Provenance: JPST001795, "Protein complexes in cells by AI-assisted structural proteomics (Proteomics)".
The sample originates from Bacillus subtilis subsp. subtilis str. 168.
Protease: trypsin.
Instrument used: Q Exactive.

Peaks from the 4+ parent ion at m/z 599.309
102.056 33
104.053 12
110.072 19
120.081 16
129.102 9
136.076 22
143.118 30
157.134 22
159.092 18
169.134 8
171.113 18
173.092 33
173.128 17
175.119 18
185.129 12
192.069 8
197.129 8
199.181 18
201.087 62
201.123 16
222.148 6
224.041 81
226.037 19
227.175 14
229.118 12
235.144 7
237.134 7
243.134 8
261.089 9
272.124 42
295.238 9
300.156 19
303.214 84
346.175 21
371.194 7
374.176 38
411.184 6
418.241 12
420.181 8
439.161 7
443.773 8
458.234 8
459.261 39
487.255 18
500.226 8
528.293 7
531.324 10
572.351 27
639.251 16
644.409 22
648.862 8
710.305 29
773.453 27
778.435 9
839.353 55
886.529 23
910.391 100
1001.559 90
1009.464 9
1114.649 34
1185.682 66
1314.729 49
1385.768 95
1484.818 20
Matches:
#1 SLAHDDAEAVAEAIDLELLDKR: 0.99
Modified residues: none | Molecular formula: C102H168N28O38 | Calculated monoisotopic mass: 2393.2074 Da | Bonds covered: 16 of 21 | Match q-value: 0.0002 | Protein's organism: Bacillus subtilis
What each peak is: 910.391 (b9), 1385.768 (y12), 1001.559 (y8), 303.214 (y2), 1185.682 (y10), 201.087 (internal AE), 839.353 (b8), 1314.729 (y11), 272.124 (internal AEA), 1114.649 (y9), 173.092 (internal AE-CO), 102.056 (imm(E)), 143.118 (internal AV-CO), 710.305 (b7), 773.453 (y6), 886.529 (y7), 157.134 (internal LA-CO), 644.409 (y5), 1484.818 (y13), 300.156 (internal EAV), 110.072 (imm(H)), 199.181 (internal LL-CO), 175.119 (y1), 171.113 (internal AV), 173.128 (a2), 201.123 (b2), 227.175 (internal LL), 229.118 (internal ID), 418.241 (y3), 185.129 (internal LA), 531.324 (y4), 1009.464 (b10), 778.435 (y14²⁺), 648.862 (y11-H2O²⁺), 243.134 (internal LE), 420.181 (b8²⁺), 443.773 (y7²⁺), 439.161 (internal AHDD), 371.194 (internal AEAV)